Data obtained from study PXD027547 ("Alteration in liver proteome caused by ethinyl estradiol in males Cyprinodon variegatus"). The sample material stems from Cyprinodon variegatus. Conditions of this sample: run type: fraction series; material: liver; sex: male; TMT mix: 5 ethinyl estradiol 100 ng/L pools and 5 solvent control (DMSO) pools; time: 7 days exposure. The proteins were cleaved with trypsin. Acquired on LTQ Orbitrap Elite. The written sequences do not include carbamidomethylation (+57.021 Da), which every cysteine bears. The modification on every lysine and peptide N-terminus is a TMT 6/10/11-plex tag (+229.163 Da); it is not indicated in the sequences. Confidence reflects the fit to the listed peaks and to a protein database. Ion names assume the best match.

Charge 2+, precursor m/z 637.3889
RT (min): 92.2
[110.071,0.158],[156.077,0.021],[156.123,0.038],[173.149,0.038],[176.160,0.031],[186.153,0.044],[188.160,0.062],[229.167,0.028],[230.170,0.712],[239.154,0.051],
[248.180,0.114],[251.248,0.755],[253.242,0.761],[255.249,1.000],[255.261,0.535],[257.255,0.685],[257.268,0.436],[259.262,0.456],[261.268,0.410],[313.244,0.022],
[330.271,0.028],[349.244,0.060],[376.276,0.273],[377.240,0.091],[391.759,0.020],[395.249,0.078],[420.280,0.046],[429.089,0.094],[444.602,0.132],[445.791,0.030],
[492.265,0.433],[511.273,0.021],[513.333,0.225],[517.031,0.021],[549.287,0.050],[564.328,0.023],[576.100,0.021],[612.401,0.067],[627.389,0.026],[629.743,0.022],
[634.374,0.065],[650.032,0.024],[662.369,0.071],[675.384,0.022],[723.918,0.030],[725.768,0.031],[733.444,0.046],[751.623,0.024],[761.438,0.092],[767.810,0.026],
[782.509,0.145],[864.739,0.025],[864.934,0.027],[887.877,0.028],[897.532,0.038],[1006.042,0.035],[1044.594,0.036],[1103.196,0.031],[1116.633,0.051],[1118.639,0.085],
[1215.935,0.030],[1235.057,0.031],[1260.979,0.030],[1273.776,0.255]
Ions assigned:
ion	m/z
y1	376.276
y2	513.333
y3	612.401
y5	782.509
y5(2+)	391.759
y6	897.532
b1	377.240
b2	492.265
b3	549.287
b4	662.369
b5	761.438
a1	349.244
a4	634.374
a5	733.444
immonium H	110.071
whole tag	230.170
Peptide call: FN[Deamidated]GLVHK, probability 99%
Theoretical neutral mass: 1272.7596 Da; Mass error: +2.9 ppm; Intensity explained: 27%; Backbone bonds with an ion: 6 of 6; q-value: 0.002; Source protein: Large ribosomal subunit protein eL28 (A0A3Q2DKE8); Residues: 40-46